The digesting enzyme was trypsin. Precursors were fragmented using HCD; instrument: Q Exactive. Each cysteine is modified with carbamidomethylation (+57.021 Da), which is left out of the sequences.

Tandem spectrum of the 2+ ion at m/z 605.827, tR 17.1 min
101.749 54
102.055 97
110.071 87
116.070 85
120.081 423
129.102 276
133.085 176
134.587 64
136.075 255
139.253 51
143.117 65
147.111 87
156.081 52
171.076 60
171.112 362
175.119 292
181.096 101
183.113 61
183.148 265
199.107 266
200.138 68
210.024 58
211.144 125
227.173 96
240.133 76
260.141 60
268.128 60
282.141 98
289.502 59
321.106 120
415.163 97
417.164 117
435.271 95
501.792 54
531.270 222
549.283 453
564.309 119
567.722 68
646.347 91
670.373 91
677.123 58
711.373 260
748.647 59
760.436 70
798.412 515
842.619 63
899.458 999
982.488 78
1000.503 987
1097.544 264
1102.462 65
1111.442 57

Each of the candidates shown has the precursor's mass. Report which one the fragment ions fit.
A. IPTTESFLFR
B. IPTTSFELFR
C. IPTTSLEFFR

Candidate B, IPTTSFELFR. Counting the matched b and y ions gives 8 for A, 10 for B and 8 for C.

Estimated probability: 99%
Fragment matches:
imm E	102.06
imm F	120.08
PT-CO internal	171.11
y1	175.12
PT-H2O internal	181.10
a2	183.15
PT internal	199.11
b2	211.14
y3	435.27
y9^2+	549.28
y4	564.31
y5	711.37
y6	798.41
y7	899.46
y8-H2O	982.49
y8	1000.50
y9	1097.54